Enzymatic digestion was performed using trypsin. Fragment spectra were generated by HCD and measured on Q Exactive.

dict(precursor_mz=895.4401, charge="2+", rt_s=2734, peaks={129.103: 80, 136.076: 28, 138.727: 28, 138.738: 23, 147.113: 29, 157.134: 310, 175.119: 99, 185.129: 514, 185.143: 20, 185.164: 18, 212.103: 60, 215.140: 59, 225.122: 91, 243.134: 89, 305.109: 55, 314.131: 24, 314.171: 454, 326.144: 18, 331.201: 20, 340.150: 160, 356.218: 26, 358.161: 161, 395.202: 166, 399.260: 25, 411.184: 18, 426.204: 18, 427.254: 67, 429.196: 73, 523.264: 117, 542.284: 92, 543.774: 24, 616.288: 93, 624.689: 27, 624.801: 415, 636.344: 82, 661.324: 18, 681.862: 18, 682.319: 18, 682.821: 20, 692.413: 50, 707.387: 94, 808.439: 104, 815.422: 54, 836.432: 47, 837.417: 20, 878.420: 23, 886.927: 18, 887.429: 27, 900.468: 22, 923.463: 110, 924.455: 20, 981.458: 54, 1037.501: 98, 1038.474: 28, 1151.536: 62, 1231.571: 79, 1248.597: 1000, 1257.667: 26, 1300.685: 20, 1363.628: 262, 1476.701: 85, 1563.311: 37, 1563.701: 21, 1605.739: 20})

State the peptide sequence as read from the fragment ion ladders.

Precursor at m/z 895.4401 and 2+, hence neutral mass 1788.866 Da.

Reading the y ions from the C-terminus, with water plus a proton (19.018) as the start:
y1 175.119: +156.101 = R
y3 395.202: +220.083 = a mass that would fit G + Y
y4 523.264: +128.062 = Q
y5 636.344: +113.080 = L/I
y6 707.387: +71.043 = A
y7 836.432: +129.045 = E
y8 923.463: +87.031 = S
y9 1037.501: +114.038 = N
y10 1151.536: +114.035 = N
y11 1248.597: +97.061 = P
y12 1363.628: +115.031 = D
y13 1476.701: +113.073 = L/I
y14 1605.739: +129.038 = E
From the final y ion to the whole peptide (MH+): 184.13 = a mass that would fit A + L/I

b-ion ladder, read starting at the N-terminus, from a single proton (1.007):
b2 185.129: +184.122 = a mass that would fit A + L/I
b3 314.171: +129.042 = E
b4 427.254: +113.083 = L/I
b5 542.284: +115.030 = D

Combined: <gap 184.122>ELDPNNSEALQ<gap 220.083>R. These steps give only the mass of each gap. Read L as L or I.

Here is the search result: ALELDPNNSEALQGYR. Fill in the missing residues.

184.122: AL, 184.121 by calculation
220.083: GY, 220.085 by calculation
Whole peptide: calculated 1788.864 Da, measured 1788.866.

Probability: 99%
What each peak is:
Imm-Y 136.076
a2 157.134
y1 175.119
b2 185.129
PN internal 212.103
LE-CO internal 215.140
LE-H2O internal 225.122
LE internal 243.134
b3 314.171
PNN internal 326.144
ELD-H2O internal 340.150
LEL internal 356.218
ELD internal 358.161
y3 395.202
a4 399.260
b4 427.254
y4 523.264
b5 542.284
y11-NH3^2 616.288
y11^2 624.801
y5 636.344
y12^2 682.319
y12^2+i 682.821
y6 707.387
y7 836.432
prec-NH3^2 886.927
prec-NH3^2+i 887.429
y8 923.463
y9 1037.501
y10 1151.536
y11-NH3 1231.571
y11 1248.597
y12 1363.628
y13 1476.701
y14 1605.739